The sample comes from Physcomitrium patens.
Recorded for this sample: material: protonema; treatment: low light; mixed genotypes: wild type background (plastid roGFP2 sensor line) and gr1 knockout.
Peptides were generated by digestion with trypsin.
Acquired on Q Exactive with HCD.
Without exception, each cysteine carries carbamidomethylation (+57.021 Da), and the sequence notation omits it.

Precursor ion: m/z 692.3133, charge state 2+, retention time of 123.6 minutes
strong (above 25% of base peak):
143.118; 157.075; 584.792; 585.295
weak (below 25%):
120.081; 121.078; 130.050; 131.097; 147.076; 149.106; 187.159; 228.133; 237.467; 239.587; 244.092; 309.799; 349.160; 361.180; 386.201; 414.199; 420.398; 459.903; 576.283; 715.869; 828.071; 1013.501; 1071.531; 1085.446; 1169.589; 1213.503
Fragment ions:
361.180,y3
1085.446,y9
1213.503,y11
228.133,b3
414.199,b5
143.118,a2
386.201,a5
244.092,internal-GAD
120.081,immonium F
Interpretation: AVGADFEFADGER (90%)
Chemical formula: C60H86N16O22
Error: +1.3 ppm
Cleavages seen: 5 of 12
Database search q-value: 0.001
Protein match: Coatomer subunit beta' (LOC112291823, A0A2K1JGV2)
Protein positions: 360-372
Species: Physcomitrium patens
Stretches of unproven order: A1-V2, F6-D10, G11-R13